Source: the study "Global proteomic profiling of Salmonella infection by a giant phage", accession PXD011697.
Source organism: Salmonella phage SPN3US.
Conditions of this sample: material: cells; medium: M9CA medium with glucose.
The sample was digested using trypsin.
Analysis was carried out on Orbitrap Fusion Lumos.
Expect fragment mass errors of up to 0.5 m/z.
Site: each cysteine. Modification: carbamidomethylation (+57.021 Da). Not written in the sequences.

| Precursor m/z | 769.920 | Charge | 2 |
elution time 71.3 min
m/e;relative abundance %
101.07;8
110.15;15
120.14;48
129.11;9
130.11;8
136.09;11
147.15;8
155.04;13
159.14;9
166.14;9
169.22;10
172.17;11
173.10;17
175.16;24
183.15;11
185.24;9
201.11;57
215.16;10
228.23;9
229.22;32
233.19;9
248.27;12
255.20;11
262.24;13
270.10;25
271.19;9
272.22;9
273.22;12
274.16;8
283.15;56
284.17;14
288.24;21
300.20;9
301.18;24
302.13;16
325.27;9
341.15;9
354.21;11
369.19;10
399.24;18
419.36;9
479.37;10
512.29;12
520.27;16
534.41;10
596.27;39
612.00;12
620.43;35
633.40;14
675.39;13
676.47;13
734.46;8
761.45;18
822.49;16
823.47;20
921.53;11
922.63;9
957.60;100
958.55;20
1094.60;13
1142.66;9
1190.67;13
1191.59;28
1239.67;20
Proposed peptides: {"DLAPGQPVQLTMIR": "very high"}
PTMs: none; Chemical formula: C67H115N19O20S; Share of listed intensity explained: 35%; Bond coverage: 9 of 13; Neutral mass: 1537.825 Da; Residues the ladder does not order: D1-L2, G5-Q6, P7-Q9
Assigned peaks:
175.16,y1
201.11,a2
229.22,b2
288.24,y2
300.20,b3
369.19,a4
419.36,y3
479.37,y8++
520.27,y4
620.43,y11++
633.40,y5
957.60,y8
958.55,y8 M+1
1142.66,y10
1239.67,y11